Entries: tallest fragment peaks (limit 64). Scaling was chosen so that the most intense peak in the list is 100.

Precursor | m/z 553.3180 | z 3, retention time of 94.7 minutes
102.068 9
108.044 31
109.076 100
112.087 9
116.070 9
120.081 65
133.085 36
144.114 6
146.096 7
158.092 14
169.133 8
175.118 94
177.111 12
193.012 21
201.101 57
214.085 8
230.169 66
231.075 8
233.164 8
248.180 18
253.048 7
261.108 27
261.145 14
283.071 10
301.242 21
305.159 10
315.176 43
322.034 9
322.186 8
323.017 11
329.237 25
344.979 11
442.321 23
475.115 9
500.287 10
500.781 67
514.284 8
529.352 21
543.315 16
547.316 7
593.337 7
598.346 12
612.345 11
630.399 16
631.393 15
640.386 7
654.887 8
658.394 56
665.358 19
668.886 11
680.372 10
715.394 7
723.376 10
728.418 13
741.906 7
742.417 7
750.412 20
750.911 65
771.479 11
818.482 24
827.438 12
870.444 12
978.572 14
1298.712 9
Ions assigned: 175.118 y1+ +R | 322.186 y2+ +F | 631.393 y5+ +PVL | 978.572 y8+ +IFS | 665.358 y11++ +LSE[+21.9819] | 329.237 b1+ +[+229.1629]-V | 442.321 b2+ +L | 529.352 b3+ +S | 680.372 b4+ +E[+21.9819] | 158.092 y1-NH3+ | 305.159 y2-NH3+ | 301.242 a1+ | 547.316 precursor-H2O+++ | 112.087 imm R-NH3 | 120.081 imm F | 230.169 cleaved tag
Interpretation: [+229.1629]-VLSEIFSPVLFR plus a sodium ion in place of a proton (+21.982 Da), site not determined
Probability: 90%
Protein: Phosphatidylinositol 3-kinase regulatory subunit alpha (Pik3r1, P26450) | Location: 263-274 | Precursor neutral mass: 1656.932 Da

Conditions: The sample is from Mus musculus. Experimental condition: material: CD4+ T cell blasts; extract: streptavidin affinity purification; mixed: p110δ-AviTag vs control pull-down, unstimulated vs TCR-stimulated. Digestion protease: trypsin. Which instrument and fragmentation? Q Exactive Plus and HCD.